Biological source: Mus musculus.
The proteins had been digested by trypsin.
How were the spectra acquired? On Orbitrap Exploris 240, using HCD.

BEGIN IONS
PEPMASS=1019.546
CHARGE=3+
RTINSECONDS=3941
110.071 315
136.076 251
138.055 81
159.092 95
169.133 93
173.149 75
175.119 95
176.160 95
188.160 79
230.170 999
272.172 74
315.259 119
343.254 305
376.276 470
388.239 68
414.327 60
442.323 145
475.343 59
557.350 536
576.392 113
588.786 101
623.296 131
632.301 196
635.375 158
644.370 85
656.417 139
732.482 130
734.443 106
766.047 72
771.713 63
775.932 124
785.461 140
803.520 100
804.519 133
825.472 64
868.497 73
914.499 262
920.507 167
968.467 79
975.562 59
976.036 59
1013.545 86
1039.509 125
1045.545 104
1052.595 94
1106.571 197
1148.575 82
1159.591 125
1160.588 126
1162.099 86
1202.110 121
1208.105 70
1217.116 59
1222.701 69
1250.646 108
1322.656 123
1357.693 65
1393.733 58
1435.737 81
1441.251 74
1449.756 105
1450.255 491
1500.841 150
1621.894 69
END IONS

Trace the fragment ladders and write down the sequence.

The neutral mass is 3055.616 Da for the 3+ precursor at m/z 1019.546.

y ladder, starting at 19.018 for water plus a proton, read from the C-terminus:
y1 376.276: +357.258 = K(+229.16)
y2 475.343: +99.067 = V
y3 635.375: +160.032 = C(+57.02)
y4 734.443: +99.068 = V
y 920.507: +186.064 = maybe W, or A + D, or E + G; order not shown
y 1106.571: +186.064 = maybe W, or A + D, or E + G; order not shown
y 1621.894: +515.323 = residues not identified by this step
Last y ion to whole peptide (MH+): 1434.73 = residues not identified by this step

b series (read from the N-terminus; start 1.007, a proton):
b1 343.254: +342.247 = L/I with the terminal +229.16
b2 442.323: +99.069 = V
b3 557.350: +115.027 = D
b4 656.417: +99.067 = V
b5 785.461: +129.044 = E
b6 914.499: +129.038 = E
b7 1045.545: +131.046 = M
b8 1159.591: +114.046 = N
b9 1322.656: +163.065 = Y
b10 1435.737: +113.081 = L/I

What the steps support is (tmt)-LVDVEEMNYL[515.323 Da][186.064 Da][186.064 Da]VC(cam)VK(tmt); they leave the rest open. L stands for leucine or isoleucine, which have the same mass.

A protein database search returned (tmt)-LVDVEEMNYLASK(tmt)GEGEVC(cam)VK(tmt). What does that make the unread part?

The gap of 515.323 is ASK(tmt), calculated 515.327.
The gap of 186.064 is GE, calculated 186.064.
The gap of 186.064 is GE, calculated 186.064.
The peptide's calculated mass is 3055.618 Da.

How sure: confident
Marked peaks: 230.170 whole tag, 557.350 b3, 376.276 y1, 343.254 b1, 914.499 b6, 136.076 imm(Y), 1106.571 y8, 920.507 y6, 635.375 y3, 442.323 b2, 785.461 b5, 656.417 b4, 1160.588 b8 13C, 1159.591 b8, 775.932 y10++, 1322.656 b9, 315.259 a1, 1250.646 y18++, 734.443 y4, 1045.545 b7, 1013.545 precursor-H2O+++, 1162.099 b17++, 1435.737 b10, 1621.894 y11, 1357.693 y20++, 414.327 a2, 976.036 b13++, 475.343 y2